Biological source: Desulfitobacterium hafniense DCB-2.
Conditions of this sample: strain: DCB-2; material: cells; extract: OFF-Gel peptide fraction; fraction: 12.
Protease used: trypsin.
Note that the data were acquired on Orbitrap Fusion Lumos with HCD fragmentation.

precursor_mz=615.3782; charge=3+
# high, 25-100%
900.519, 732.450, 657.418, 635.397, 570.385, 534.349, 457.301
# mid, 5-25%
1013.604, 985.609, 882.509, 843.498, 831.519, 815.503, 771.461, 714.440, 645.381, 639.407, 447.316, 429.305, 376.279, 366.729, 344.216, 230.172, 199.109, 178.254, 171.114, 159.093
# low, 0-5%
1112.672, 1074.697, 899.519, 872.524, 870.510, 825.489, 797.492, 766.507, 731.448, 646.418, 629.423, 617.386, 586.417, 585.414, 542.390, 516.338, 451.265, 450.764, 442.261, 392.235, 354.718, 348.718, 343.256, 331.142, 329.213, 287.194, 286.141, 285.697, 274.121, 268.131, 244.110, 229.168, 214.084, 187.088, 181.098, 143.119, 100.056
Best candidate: [+229.1629]-GGILSWGIVPTSAK[+229.1629] (0.99)
Modifications: a TMT 6/10/11-plex tag on the N-terminus and a TMT 6/10/11-plex tag on K14; Elemental formula: C80[13C]8H144N18[15N]2O22; Monoisotopic mass: 1843.0973 Da; Explained intensity: 88%; Backbone bonds with an ion: 13 of 13; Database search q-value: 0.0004; Taxon: Desulfitobacterium hafniense; Observed mass: 1843.113 Da; Residues the ladder does not order: none
Annotated peaks: 376.279: y1; 447.316: y2; 534.349: y3; 635.397: y4; 732.450: y5; 366.729: y5 2+; 831.519: y6; 287.194: b1; 344.216: b2; 457.301: b3; 570.385: b4; 657.418: b5; 843.498: b6; 900.519: b7; 1013.604: b8; 1112.672: b9; 516.338: y3-H2O; 617.386: y4-H2O; 714.440: y5-H2O; 639.407: b5-H2O; 825.489: b6-H2O; 882.509: b7-H2O; 429.305: a3; 542.390: a4; 629.423: a5; 815.503: a6; 872.524: a7; 985.609: a8; 143.119: GI-CO internal; 171.114: GI internal; 181.098: PT-H2O internal; 199.109: PT internal; 244.110: WG internal; 268.131: PTS-H2O internal; 274.121: SW internal; 286.141: PTS internal; 331.142: SWG internal; 159.093: W immonium; 230.172: intact tag